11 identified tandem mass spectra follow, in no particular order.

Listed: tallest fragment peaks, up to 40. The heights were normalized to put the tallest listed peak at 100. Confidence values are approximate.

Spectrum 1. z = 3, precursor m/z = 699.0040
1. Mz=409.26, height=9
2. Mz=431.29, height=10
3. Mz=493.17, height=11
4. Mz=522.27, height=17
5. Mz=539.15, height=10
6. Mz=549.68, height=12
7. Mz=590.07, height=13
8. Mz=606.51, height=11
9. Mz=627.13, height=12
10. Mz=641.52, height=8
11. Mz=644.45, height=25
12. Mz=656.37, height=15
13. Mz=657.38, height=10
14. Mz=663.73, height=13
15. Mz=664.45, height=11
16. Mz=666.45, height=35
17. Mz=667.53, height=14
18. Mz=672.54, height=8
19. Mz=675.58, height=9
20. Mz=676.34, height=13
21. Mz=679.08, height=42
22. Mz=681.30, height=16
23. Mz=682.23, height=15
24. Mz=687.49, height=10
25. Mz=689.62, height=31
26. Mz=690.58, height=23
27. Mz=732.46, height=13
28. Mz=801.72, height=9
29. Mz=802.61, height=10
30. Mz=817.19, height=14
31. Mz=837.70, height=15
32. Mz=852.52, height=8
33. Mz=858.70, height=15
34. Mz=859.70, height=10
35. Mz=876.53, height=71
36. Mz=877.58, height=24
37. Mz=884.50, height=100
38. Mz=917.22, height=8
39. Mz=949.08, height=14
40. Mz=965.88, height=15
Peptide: AVEREDGLEVIDIYADC[+57.0215]K, very likely
Calculated mass: 2093.9939 Da
Precursor error: -1.8 ppm
Observed mass: 2093.990 Da
Assigned peaks: y(4) (493.17) | y(5) (656.37) | y(7) (884.50) | y(17)³⁺ (675.58) | b(10)²⁺ (549.68) | b(11)²⁺ (606.51) | b(12)²⁺ (663.73) | b(15)²⁺ (837.70) | b(8)-H2O (852.52)

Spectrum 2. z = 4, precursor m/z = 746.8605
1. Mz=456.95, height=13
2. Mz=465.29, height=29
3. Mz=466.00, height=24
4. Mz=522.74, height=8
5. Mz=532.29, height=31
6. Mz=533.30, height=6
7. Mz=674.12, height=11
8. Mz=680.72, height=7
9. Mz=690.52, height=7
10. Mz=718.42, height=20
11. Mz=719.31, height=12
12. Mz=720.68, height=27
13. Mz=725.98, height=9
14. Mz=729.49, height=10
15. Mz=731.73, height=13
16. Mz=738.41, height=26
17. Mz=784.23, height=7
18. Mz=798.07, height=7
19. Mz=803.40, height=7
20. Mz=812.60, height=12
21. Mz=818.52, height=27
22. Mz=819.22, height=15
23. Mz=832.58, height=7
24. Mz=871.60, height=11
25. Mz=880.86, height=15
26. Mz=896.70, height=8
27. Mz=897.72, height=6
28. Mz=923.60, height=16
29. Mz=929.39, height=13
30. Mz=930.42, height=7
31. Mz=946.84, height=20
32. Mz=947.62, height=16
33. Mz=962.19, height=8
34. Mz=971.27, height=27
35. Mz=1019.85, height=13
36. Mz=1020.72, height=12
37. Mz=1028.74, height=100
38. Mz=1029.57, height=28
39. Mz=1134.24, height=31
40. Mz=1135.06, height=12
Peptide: DAGLPFKDGDILHIMSTEDPNWWQAK, very likely
Calculated mass: 2983.4174 Da
Precursor error: -1.5 ppm
Observed mass: 2983.413 Da
Assigned peaks: y(4) (532.29) | y(5) (718.42) | y(6) (832.58) | y(7) (929.39) | y(7)²⁺ (465.29) | y(8)²⁺ (522.74) | b(7) (729.49) | b(13)²⁺ (690.52) | b(15)²⁺ (812.60) | b(18)²⁺ (971.27) | b(19)²⁺ (1028.74) | b(21)²⁺ (1134.24) | b(22)³⁺ (818.52) | b(18)-H2O²⁺ (962.19) | y(4) M+1 (533.30) | y(5) M+1 (719.31) | y(7) M+1 (930.42)

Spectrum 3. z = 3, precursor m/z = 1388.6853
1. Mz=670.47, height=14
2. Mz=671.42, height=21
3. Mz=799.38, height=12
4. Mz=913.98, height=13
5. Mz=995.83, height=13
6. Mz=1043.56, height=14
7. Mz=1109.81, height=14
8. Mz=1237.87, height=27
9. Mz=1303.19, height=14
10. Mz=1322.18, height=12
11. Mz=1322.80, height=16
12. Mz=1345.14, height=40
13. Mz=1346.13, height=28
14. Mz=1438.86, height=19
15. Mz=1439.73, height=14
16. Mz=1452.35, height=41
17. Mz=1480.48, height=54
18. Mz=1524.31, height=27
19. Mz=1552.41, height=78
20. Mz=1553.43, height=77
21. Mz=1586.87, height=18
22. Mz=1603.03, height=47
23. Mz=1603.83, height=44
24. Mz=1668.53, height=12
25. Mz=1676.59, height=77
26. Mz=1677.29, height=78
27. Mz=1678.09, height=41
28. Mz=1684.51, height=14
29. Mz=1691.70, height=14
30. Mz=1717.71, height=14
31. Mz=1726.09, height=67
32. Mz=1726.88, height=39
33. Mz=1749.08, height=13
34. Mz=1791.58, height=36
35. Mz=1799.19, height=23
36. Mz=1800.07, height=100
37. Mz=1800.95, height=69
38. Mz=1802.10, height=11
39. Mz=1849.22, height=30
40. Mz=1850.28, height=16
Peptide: SIGPLVFVFTGSGNVSQGAQEVFQEFPHEYIEPESLPK, very likely
Calculated mass: 4163.0528 Da
Precursor error: -4.5 ppm
Observed mass: 4163.034 Da
Assigned peaks: y(6) (670.47) | y(7) (799.38) | y(11)²⁺ (671.42) | y(12) (1438.86) | y(16)²⁺ (995.83) | y(18)²⁺ (1109.81) | y(21)²⁺ (1237.87) | y(23)²⁺ (1345.14) | y(26)²⁺ (1480.48) | y(28)²⁺ (1552.41) | y(29)²⁺ (1603.03) | y(30)²⁺ (1676.59) | y(31)²⁺ (1726.09) | y(32)²⁺ (1799.19) | y(33)²⁺ (1849.22) | y(35)³⁺ (1303.19) | y(36)³⁺ (1322.18) | b(10)-H2O (1043.56) | y(12) M+1 (1439.73)

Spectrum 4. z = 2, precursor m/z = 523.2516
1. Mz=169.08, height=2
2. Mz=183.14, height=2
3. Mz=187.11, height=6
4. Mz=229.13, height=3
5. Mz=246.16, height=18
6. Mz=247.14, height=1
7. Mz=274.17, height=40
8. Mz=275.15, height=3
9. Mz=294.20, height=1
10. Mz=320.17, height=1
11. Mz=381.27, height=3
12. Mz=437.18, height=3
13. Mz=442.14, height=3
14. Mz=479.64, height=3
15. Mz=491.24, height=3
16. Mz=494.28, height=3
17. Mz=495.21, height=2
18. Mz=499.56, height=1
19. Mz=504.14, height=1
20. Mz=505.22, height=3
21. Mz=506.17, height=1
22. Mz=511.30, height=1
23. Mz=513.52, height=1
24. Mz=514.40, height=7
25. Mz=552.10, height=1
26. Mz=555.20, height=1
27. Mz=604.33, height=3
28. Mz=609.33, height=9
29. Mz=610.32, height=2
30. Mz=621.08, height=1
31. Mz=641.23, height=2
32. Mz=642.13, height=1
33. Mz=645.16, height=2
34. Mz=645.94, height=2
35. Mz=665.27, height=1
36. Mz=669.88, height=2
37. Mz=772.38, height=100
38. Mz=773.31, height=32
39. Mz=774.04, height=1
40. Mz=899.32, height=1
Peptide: SWYDLSFK, near certain
Calculated mass: 1044.4916 Da
Precursor error: -2.9 ppm
Observed mass: 1044.489 Da
Assigned peaks: y(2) (294.20) | y(3) (381.27) | y(4) (494.28) | y(5) (609.33) | y(6) (772.38) | y(7)²⁺ (479.64) | b(2) (274.17) | b(3) (437.18) | b(5) (665.27) | a(2) (246.16) | prec-H2O²⁺ (514.40) | y(5) M+1 (610.32) | y(6) M+1 (773.31)

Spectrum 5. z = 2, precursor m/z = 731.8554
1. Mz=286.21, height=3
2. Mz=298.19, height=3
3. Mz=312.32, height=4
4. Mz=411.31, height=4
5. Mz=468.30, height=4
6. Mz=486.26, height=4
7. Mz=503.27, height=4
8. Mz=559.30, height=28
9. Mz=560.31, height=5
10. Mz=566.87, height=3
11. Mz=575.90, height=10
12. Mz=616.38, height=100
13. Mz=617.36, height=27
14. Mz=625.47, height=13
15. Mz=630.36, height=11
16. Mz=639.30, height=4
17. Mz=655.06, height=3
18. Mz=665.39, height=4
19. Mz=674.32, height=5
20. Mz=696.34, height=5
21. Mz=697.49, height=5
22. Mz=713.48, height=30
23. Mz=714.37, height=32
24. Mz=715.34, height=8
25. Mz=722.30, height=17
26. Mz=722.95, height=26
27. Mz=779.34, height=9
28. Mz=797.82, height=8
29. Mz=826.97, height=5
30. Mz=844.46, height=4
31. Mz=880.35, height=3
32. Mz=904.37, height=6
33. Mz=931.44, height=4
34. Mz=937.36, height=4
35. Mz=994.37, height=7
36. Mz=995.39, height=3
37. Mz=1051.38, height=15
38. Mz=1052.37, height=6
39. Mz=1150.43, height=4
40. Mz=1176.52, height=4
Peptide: NATSGTSLGDPSVTR, very likely
Calculated mass: 1461.7059 Da
Precursor error: -6.6 ppm
Observed mass: 1461.696 Da
Assigned peaks: y(5) (559.30) | y(6) (674.32) | y(8) (844.46) | y(9) (931.44) | y(12) (1176.52) | y(13)²⁺ (639.30) | b(10) (904.37) | y(13)-H2O²⁺ (630.36) | b(8)-H2O or y(7)-NH3 (714.37) | prec-H2O²⁺ (722.95) | y(5) M+1 (560.31)

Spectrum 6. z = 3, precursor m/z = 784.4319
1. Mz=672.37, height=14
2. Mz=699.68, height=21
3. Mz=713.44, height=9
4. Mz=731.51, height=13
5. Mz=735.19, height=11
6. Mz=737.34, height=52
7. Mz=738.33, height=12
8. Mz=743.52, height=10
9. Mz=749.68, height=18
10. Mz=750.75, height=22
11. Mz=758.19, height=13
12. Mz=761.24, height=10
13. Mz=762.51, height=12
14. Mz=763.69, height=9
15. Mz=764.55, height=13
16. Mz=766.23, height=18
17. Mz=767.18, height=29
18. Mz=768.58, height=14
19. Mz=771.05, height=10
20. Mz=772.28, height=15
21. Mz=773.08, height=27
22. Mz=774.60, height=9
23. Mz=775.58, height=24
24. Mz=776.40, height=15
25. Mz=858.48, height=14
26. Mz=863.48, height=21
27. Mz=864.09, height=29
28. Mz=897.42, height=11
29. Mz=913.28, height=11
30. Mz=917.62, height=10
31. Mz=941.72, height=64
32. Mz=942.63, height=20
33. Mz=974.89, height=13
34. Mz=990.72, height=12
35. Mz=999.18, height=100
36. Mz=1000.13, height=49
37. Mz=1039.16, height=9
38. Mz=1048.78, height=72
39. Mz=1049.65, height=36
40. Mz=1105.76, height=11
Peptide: AAIVDGVNIPELKEDRLEIEK, very likely
Calculated mass: 2350.2744 Da
Precursor error: -0.2 ppm
Observed mass: 2350.274 Da
Assigned peaks: y(14)²⁺ (863.48) | y(15)²⁺ (913.28) | y(16)²⁺ (941.72) | y(17)²⁺ (999.18) | y(18)²⁺ (1048.78) | y(19)³⁺ (737.34) | b(17)²⁺ (917.62)

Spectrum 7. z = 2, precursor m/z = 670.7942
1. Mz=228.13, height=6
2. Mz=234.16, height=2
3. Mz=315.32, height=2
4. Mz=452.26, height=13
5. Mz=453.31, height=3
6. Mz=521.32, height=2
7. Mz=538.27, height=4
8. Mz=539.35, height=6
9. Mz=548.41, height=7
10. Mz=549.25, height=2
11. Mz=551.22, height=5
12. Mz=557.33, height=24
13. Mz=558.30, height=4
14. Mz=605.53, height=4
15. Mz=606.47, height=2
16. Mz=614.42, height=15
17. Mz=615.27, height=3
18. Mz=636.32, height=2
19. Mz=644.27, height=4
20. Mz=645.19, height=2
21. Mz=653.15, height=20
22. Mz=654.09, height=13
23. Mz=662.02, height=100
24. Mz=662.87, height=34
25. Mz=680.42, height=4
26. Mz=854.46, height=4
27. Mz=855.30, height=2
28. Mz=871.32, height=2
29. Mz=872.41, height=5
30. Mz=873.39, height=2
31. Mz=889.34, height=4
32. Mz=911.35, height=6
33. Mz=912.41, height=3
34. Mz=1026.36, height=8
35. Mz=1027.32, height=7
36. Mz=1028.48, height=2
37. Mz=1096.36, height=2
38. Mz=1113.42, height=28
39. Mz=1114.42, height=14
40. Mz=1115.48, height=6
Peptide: [-17.0265]-QNSEYKNEMSK, near certain
Calculated mass: 1339.5714 Da
Precursor error: +1.8 ppm
Observed mass: 1339.574 Da
Assigned peaks: y(2) (234.16) | prec-H2O²⁺ (662.02)

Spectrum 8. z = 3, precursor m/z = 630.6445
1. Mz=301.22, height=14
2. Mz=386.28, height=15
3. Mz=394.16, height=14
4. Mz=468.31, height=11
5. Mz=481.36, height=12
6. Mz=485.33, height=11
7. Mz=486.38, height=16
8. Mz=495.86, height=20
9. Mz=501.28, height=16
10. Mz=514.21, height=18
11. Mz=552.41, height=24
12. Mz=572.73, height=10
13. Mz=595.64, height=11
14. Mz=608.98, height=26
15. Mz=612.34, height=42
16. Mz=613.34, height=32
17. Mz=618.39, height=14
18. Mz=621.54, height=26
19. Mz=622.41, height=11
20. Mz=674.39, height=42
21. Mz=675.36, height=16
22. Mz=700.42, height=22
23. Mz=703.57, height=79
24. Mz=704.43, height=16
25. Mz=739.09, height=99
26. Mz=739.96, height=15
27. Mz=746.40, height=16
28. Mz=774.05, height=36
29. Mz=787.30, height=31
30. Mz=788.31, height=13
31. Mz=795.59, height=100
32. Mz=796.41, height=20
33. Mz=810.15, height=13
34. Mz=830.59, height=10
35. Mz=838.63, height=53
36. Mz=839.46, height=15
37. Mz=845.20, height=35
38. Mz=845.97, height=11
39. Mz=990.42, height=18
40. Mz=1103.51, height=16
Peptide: DVEFTNNVAIIC[+57.0215]QNPR, near certain
Calculated mass: 1888.9101 Da
Precursor error: +0.8 ppm
Observed mass: 1888.912 Da
Assigned peaks: y(3) (386.28) | y(4) (514.21) | y(5) (674.39) | y(6) (787.30) | y(6)²⁺ (394.16) | y(8)²⁺ (486.38) | y(12)²⁺ (700.42) | y(13)²⁺ (774.05) | y(14)²⁺ (838.63) | b(9) (990.42) | b(9)²⁺ (495.86) | b(10) (1103.51) | b(10)²⁺ (552.41) | b(11)²⁺ (608.98) | b(14)²⁺ (810.15) | y(5) M+1 (675.36) | y(6) M+1 (788.31)

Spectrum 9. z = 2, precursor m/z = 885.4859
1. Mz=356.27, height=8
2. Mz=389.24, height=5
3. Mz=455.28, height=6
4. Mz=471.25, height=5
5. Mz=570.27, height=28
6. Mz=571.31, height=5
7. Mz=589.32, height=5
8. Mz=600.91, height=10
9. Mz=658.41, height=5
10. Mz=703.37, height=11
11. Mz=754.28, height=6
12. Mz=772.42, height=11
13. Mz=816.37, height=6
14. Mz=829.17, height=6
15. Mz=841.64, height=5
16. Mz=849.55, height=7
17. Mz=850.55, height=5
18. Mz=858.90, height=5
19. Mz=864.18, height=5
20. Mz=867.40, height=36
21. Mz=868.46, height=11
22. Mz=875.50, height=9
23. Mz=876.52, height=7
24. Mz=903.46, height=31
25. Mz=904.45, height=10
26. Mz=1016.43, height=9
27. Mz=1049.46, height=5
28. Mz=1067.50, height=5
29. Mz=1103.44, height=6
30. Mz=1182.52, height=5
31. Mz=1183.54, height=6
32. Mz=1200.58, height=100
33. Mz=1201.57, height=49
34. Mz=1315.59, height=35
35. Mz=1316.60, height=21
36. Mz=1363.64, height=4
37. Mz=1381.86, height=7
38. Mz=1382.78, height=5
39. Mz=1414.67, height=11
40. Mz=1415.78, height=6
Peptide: LLEVDPSLSLNTVQNK, near certain
Calculated mass: 1768.9571 Da
Precursor error: +0.1 ppm
Observed mass: 1768.957 Da
Assigned peaks: y(3) (389.24) | y(5) (589.32) | y(6) (703.37) | y(7) (816.37) | y(8) (903.46) | y(9) (1016.43) | y(10) (1103.44) | y(11) (1200.58) | y(11)²⁺ (600.91) | y(12) (1315.59) | y(12)²⁺ (658.41) | y(13) (1414.67) | y(14)²⁺ (772.42) | y(15)²⁺ (829.17) | b(3) (356.27) | b(4) (455.28) | b(5) (570.27) | b(7) (754.28) | b(8) (867.40) | b(10) (1067.50) | b(13) (1381.86) | y(4)-NH3 (471.25) | y(11)-H2O (1182.52) | y(11)-NH3 (1183.54) | b(10)-H2O (1049.46) | b(13)-H2O (1363.64) | b(8) M+1 (868.46) | y(8) M+1 (904.45) | y(11) M+1 (1201.57) | y(12) M+1 (1316.60) | b(13) M+1 (1382.78) | y(13) M+1 (1415.78)

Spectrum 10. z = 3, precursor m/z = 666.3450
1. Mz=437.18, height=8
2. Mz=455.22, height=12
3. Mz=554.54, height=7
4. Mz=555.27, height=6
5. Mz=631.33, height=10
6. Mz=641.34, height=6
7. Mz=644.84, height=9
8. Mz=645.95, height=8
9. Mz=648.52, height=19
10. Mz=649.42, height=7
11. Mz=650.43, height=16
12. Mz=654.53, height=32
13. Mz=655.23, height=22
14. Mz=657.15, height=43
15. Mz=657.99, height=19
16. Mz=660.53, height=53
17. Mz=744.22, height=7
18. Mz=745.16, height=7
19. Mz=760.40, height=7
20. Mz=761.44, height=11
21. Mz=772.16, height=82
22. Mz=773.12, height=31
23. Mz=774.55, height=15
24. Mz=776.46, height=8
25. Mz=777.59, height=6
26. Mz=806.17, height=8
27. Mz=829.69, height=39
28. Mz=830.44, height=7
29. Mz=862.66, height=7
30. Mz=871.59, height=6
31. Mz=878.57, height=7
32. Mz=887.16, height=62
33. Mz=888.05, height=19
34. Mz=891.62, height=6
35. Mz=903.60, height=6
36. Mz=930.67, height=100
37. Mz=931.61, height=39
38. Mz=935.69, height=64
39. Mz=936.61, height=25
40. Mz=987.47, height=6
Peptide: HSDDGFPVRDSIVNAIVR, very likely
Calculated mass: 1996.0126 Da
Precursor error: +0.3 ppm
Observed mass: 1996.013 Da
Assigned peaks: y(8) (871.59) | y(14)²⁺ (772.16) | y(15)²⁺ (829.69) | y(16)²⁺ (887.16) | y(17)²⁺ (930.67) | b(4) (455.22) | b(15)²⁺ (806.17) | b(16)²⁺ (862.66) | b(4)-H2O (437.18) | b(6)-H2O (641.34) | b(14)-H2O²⁺ (761.44) | a(6) (631.33) | b(12)-H2O²⁺ or b(12)-NH3²⁺ (655.23) | prec-H2O³⁺ (660.53)

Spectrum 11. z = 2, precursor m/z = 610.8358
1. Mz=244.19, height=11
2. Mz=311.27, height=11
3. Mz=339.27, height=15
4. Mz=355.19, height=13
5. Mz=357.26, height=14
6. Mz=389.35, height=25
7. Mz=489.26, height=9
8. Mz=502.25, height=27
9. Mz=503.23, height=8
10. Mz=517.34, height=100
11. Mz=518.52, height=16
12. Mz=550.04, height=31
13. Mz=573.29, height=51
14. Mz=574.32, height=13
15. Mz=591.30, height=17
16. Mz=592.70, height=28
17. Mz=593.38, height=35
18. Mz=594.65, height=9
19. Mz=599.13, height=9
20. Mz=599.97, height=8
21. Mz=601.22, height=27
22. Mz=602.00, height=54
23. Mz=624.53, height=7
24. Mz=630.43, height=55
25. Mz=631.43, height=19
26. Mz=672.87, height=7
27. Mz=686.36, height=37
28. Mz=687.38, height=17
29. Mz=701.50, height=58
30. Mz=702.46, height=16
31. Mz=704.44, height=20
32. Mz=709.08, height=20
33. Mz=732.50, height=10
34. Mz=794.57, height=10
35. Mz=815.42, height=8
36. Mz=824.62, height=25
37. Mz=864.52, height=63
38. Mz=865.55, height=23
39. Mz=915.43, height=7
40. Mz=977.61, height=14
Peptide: ENIYAIQTLR, near certain
Calculated mass: 1219.6561 Da
Precursor error: +0.8 ppm
Observed mass: 1219.657 Da
Assigned peaks: y(3) (389.35) | y(4) (517.34) | y(5) (630.43) | y(6) (701.50) | y(7) (864.52) | y(8) (977.61) | y(8)²⁺ (489.26) | b(2) (244.19) | b(3) (357.26) | b(5) (591.30) | b(6) (704.44) | b(3)-H2O (339.27) | b(4)-H2O (502.25) | b(5)-H2O (573.29) | b(6)-H2O (686.36) | b(7)-NH3 (815.42) | b(8)-H2O (915.43) | prec-H2O²⁺ (602.00) | y(4) M+1 (518.52) | y(5) M+1 (631.43) | y(6) M+1 (702.46) | y(7) M+1 (865.55)

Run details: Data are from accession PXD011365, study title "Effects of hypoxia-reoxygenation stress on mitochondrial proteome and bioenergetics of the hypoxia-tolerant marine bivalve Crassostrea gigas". The sample was obtained from Magallana gigas. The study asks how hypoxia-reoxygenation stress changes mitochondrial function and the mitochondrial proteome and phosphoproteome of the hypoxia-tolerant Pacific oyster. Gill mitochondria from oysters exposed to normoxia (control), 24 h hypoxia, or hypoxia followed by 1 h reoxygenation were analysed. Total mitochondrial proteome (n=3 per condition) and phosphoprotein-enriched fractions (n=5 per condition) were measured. Proteins were cut into peptides with trypsin. MS2 resolution: low (0.5 m/z tolerance).